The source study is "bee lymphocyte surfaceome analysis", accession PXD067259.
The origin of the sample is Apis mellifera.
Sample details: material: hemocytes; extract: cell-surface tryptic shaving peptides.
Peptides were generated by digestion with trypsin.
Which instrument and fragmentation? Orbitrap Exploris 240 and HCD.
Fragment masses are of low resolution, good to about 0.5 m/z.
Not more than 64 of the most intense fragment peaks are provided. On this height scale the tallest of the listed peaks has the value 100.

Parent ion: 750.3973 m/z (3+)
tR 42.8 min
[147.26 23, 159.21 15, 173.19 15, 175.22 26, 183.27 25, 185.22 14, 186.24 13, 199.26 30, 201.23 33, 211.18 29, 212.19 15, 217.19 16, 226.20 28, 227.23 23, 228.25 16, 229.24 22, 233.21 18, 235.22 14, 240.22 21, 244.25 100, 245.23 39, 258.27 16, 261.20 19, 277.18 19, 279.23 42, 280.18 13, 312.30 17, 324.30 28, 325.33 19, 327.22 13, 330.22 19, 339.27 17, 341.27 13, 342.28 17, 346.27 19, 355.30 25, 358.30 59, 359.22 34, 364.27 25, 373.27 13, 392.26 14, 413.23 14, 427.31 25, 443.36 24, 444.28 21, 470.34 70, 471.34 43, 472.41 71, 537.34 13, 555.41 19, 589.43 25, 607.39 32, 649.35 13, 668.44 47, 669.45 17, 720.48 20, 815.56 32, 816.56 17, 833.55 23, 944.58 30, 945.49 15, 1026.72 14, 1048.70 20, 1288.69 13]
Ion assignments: y2 at 244.25; y4 at 470.34; b6 at 668.44; y5 at 607.39; b7 at 815.56; b8 at 944.58; b2 at 226.20; y10++ or y5-H2O at 589.43; y3-H2O at 355.30; y7 at 833.55; y1 at 147.26; y6 at 720.48; y9 at 1048.70; b5 at 555.41; b6 iso1 at 669.45; b3 at 339.27; b8 iso1 at 945.49; y3 at 373.27; b11 at 1288.69
Top candidate: KPLTDIFEQESQLIHPEPK (near certain, 99%)
Elemental formula: C102H161N25O32; Calculated mass: 2248.1739 Da; Share of listed intensity explained: 36%; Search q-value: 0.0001; Protein: Tetratricopeptide repeat protein 14 homolog isoform X1 (LOC726093, A0A7M7IQK5); Species: Apis mellifera; Measured neutral mass: 2248.170 Da; Order not fixed by the main ion series: K1-P2, T4-D5, Q9-E10